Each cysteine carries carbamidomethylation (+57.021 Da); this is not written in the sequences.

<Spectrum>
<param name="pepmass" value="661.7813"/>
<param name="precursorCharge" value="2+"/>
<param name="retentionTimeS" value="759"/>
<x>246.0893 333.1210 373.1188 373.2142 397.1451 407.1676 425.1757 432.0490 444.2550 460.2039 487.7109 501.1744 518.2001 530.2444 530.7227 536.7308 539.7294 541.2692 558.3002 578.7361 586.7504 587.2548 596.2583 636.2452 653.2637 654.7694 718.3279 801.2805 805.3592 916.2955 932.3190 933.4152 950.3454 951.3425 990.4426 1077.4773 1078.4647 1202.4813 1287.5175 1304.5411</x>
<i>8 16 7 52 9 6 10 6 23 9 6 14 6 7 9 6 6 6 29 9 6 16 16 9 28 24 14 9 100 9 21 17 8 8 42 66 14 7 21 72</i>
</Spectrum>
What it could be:
1. MNSGQSCNAPTR (almost certain, 99%)
Modifications: only the fixed ones; Calculated mass: 1321.5503 Da; Precursor error: -1.7 ppm; Matched intensity: 67%; Measured neutral mass: 1321.548 Da; Cleavage: one end was not made by the enzyme; Residues whose order the peaks leave open: P10-R12
Peak assignments: b2 (246.09) | b3 (333.12) | b4-NH3 (373.12) | y3 (373.21) | y4 (444.26) | b5-NH3 (501.17) | b5 (518.20) | y10-NH3++ (530.72) | y5-NH3 (541.27) | y5 (558.30) | y11-H2O++ (587.25) | y11++ (596.26) | precursor-NH3++ (653.26) | y6 (718.33) | y7 (805.36) | b9-H2O (932.32) | y8 (933.42) | b9 (950.35) | b9 isotope (951.34) | y9 (990.44) | y10 (1077.48)

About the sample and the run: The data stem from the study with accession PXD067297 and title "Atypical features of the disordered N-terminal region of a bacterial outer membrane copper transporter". The sample comes from Caulobacter vibrioides NA1000. Conditions of this sample: strain: NA1000; medium: PYE. Proteins were proteolysed with trypsin. Instrument | timsTOF Pro.